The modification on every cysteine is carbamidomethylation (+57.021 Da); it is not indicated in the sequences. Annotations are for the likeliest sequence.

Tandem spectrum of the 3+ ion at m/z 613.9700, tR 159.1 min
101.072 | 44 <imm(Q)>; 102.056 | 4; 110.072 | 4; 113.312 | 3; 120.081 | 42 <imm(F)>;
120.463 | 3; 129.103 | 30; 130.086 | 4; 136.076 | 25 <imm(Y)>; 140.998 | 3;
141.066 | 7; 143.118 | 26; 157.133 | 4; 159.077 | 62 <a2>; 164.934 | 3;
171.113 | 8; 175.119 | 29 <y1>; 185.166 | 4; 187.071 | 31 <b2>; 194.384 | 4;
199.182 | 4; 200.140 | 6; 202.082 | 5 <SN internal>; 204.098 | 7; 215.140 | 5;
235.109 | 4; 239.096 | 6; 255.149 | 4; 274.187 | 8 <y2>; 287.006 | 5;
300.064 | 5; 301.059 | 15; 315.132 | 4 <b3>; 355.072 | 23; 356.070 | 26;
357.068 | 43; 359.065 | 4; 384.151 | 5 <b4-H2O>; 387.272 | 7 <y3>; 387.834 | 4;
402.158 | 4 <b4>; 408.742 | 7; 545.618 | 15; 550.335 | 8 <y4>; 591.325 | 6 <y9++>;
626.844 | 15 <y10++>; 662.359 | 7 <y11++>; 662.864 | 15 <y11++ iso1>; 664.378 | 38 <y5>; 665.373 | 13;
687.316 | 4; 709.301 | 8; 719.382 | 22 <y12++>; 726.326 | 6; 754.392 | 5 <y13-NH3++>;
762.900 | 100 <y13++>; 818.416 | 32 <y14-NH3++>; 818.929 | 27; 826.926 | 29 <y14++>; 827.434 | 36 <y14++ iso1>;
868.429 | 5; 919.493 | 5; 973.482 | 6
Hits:
- DAQSNAARDFVNYLVR as its M+1 isotope, 75%
- DAQ[Deamidated]SNAARDFVNYLVR, 15%
Observed mass: 1838.888 Da (M+1 peak)

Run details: Derived from Homo sapiens. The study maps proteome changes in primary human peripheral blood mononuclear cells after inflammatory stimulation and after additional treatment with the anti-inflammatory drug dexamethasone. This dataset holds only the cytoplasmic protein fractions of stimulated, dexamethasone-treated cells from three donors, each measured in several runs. The sample: material: peripheral blood mononuclear cells; treatment: inflammatory stimulation plus dexamethasone; extract: cytoplasmic proteins. Digested with trypsin. Fragmentation mode: HCD.